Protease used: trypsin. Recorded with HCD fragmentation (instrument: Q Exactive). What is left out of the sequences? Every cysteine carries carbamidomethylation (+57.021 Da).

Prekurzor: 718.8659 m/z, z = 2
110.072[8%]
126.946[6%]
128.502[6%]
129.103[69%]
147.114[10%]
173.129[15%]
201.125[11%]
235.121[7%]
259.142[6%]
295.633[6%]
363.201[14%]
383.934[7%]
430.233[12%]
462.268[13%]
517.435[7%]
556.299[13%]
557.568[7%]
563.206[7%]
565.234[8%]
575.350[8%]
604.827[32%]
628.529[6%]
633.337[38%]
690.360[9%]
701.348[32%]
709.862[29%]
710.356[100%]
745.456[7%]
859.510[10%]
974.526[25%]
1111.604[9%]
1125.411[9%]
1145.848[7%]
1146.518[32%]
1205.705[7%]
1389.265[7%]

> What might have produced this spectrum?
GNGPHDNGIIVSTR [99%]

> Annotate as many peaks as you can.
mz,ion
110.072,Imm-H
235.121,int PH
259.142,y2-NH3
363.201,y3
462.268,y4
556.299,y10^2
575.350,y5
604.827,y11^2
633.337,y12^2
690.360,y13^2
709.862,precursor-H2O^2
710.356,precursor-NH3^2
745.456,y7
859.510,y8
974.526,y9
1111.604,y10